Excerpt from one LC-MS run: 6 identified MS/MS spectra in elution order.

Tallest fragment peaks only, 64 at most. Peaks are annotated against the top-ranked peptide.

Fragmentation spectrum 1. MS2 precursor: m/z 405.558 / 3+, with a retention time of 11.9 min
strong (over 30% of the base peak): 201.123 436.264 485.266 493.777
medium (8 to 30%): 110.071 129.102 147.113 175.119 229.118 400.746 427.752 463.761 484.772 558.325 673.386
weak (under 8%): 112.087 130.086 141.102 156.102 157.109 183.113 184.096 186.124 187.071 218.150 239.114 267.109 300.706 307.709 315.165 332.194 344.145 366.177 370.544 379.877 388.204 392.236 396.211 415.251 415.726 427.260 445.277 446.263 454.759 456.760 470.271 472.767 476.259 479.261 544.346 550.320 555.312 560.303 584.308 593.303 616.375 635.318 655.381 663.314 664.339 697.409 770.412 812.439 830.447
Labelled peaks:
mz,ion
175.119,y1 +R
300.706,y4(2+) +IRR
400.746,y6(2+) +AE
436.264,y7(2+) +A
493.777,y8(2+) +D
550.320,y9(2+) +L
229.118,b2 +DL
344.145,b3 +D
157.109,y1-H2O
392.236,y6-NH3(2+)
427.260,y7-H2O(2+)
427.752,y7-NH3(2+)
484.772,y8-H2O(2+)
485.266,y8-NH3(2+)
201.123,a2
187.071,DA internal
470.271,AEIR internal
112.087,immonium R-NH3
Top candidate: DLDAAEIRRR [0.99]
Intensity explained: 62%; Neutral mass: 1213.652 Da; Stretches of unproven order: A5-E6, I7-R9

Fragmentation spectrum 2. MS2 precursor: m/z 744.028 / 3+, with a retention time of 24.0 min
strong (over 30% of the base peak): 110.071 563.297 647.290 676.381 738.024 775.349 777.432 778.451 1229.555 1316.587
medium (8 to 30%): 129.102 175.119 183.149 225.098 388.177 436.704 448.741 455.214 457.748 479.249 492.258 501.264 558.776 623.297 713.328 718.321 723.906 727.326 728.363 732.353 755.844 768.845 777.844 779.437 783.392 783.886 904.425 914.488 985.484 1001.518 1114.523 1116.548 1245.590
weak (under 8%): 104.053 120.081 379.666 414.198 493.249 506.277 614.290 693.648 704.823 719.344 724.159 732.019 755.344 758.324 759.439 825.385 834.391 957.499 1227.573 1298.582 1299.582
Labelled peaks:
mz,ion
175.119,y1 +R
506.277,y4 +TVM
563.297,y5 +G
676.381,y6 +L
777.432,y7 +T
914.488,y8 +H
457.748,y8(2+)
1001.518,y9 +S
501.264,y9(2+)
1116.548,y10 +D
558.776,y10(2+)
1245.590,y11 +E
623.297,y11(2+)
728.363,y13(2+) +PI
647.290,b5
775.349,b6 +Q
388.177,b6(2+)
436.704,b7(2+) +P
985.484,b8 +I
493.249,b8(2+)
1114.523,b9 +E
1229.555,b10 +D
1316.587,b11 +S
727.326,b12(2+) +H
777.844,b13(2+) +T
834.391,b14(2+) +L
448.741,y8-H2O(2+)
492.258,y9-H2O(2+)
1227.573,y11-H2O
614.290,y11-H2O(2+)
783.392,y14-H2O(2+)
783.886,y14-NH3(2+)
758.324,b6-NH3
379.666,b6-NH3(2+)
1298.582,b11-H2O
718.321,b12-H2O(2+)
768.845,b13-H2O(2+)
825.385,b14-H2O(2+)
904.425,b16-H2O(2+)
738.024,precursor-H2O(3+)
225.098,SH internal
455.214,PIED internal
104.053,immonium M
110.071,immonium H
120.081,immonium F
1299.582,b11-H2O M+1
Top candidate: NNRFDQPIEDSHTLGTVMR [0.99]
Intensity explained: 84%; Neutral mass: 2229.062 Da; Stretches of unproven order: N1-D5, T16-M18

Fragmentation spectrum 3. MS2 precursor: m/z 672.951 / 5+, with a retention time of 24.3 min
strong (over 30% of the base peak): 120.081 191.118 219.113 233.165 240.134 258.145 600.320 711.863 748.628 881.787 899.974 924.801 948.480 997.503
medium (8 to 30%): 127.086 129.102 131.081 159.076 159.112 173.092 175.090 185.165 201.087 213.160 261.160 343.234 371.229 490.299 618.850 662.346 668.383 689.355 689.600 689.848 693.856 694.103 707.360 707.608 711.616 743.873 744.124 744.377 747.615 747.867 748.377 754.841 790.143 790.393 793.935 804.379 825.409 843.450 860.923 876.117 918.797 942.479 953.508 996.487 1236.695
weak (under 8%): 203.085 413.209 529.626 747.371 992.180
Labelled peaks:
mz,ion
490.299,y5
662.346,y7 +GD
825.409,y8 +Y
413.209,y8(2+)
953.508,y9 +K
1236.695,y12 +LAV
618.850,y12(2+)
668.383,y13(2+) +V
793.935,y15(2+) +NH
529.626,y15(3+)
899.974,y17(2+) +PD
600.320,y17(3+)
843.450,y24(3+)
881.787,y25(3+) +D
924.801,y26(3+) +E
948.480,y27(3+) +A
997.503,y28(3+) +F
159.076,b2 +AS
258.145,b3 +V
371.229,b4 +I
129.102,y1-H2O
173.092,y4-NH3(2+)
240.134,b3-H2O
693.856,b13-H2O(2+)
131.081,a2
343.234,a4
185.165,VI-CO internal
191.118,FA-CO internal
201.087,AE internal
213.160,VI internal
219.113,FA internal
233.165,IF-CO internal
261.160,IF internal
120.081,immonium F
Top candidate: ASVIFAEDTSRLNGTPDNHVLAVKYGDKGASK [0.90]
Intensity explained: 71%; Neutral mass: 3359.719 Da; Stretches of unproven order: A1-S2, T9-T15, P16-D17, N18-H19, L21-V23, G26-D27, K28-K32

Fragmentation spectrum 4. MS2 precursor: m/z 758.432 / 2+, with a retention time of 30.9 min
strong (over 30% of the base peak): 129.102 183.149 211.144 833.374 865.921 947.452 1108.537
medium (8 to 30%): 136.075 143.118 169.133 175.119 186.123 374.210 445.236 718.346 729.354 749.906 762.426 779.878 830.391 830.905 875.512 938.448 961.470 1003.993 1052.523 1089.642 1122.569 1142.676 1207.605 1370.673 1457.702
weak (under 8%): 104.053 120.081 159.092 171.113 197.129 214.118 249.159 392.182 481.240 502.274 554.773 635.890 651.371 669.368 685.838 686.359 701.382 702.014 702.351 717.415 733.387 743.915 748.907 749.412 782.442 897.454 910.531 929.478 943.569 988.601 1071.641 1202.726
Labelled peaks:
mz,ion
717.415,y6
943.569,y8 +LI
1071.641,y9 +Q
1142.676,y10 +A
635.890,y11(2+) +K
686.359,b6
129.102,y1-H2O
104.053,immonium M
Top candidate: MNKAQLIELIQSK [0.90]
Intensity explained: 11%; Neutral mass: 1514.849 Da; Stretches of unproven order: M1-N2, E8-K13
Likely interfering peptide: AVPIYATTSYVFKDSEQAAGR, charge 3, m/z 758.72; its peaks: b2 171.113, y1 175.119, y5 502.274, y7 718.346, y8 833.374, y9 961.470, y10 1108.537, y11 1207.605, y12 1370.673, y13 1457.702

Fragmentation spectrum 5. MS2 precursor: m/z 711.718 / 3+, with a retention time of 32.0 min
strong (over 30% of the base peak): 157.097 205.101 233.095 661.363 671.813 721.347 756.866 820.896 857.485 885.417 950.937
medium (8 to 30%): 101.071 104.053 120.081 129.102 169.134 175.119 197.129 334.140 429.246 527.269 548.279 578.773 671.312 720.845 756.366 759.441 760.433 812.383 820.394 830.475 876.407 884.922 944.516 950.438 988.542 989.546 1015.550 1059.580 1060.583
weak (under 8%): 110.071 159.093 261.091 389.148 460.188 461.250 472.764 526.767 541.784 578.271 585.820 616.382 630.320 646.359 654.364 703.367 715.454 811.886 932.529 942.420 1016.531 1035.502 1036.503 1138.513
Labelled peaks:
mz,ion
175.119,y1 +R
461.250,y4 +AQS
548.279,y5 +S
661.363,y6 +I
760.433,y7 +V
857.485,y8 +P
429.246,y8(2+)
1015.550,y10 +AS
334.140,b3 +ADF
646.359,b6 +LKA
759.441,b7 +I
830.475,b8 +A
944.516,b9 +N
472.764,b9(2+)
630.320,b13-NH3(2+)
101.071,immonium Q
120.081,immonium F
Top candidate: ADFLKAIANSSASPVISAQSR [0.99]
Intensity explained: 27%; Neutral mass: 2132.132 Da; Stretches of unproven order: A1-F3, L4-A6, A12-S13, A18-S20

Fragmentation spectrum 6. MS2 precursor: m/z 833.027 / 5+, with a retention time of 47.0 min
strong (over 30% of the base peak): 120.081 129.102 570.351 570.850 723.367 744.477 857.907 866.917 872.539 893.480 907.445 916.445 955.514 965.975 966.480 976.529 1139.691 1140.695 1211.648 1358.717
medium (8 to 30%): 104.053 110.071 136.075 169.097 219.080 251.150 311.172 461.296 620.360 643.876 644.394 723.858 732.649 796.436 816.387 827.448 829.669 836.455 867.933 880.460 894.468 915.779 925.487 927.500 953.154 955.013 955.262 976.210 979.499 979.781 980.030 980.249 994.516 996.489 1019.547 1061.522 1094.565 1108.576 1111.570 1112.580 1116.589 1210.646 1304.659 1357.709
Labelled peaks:
mz,ion
620.360,y6
723.367,y7 +C
836.455,y8 +I
893.480,y9 +G
994.516,y10 +T
1108.576,y11 +N
1358.717,y26(2+)
251.150,b2 +HL
816.387,b15(2+)
866.917,b16(2+) +T
916.445,b17(2+) +V
965.975,b18(2+) +V
953.154,b26(3+)
129.102,y1-H2O
976.529,y10-H2O
1061.522,b9-H2O
857.907,b16-H2O(2+)
907.445,b17-H2O(2+)
311.172,PVN internal
104.053,immonium M
110.071,immonium H
120.081,immonium F
966.480,b18(2+) M+1
Top candidate: HLSEIEQELSHAAGETVVMSFTPHLIPVNTGICSTITAK [0.90]
Intensity explained: 46%; Neutral mass: 4160.099 Da; Stretches of unproven order: H1-L2, S3-A13, G14-E15, M19-I26, P27-V28, S34-K39

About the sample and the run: Taxon: Akkermansia muciniphila ATCC BAA-835. Sample details: strain: MucT (ATCC BAA-835); material: cells; medium: basal medium; treatment: vehicle control; time: 21 h. Peptides were produced with trypsin as the protease. The instrument in this experiment was Orbitrap Exploris 480; ions were fragmented by HCD.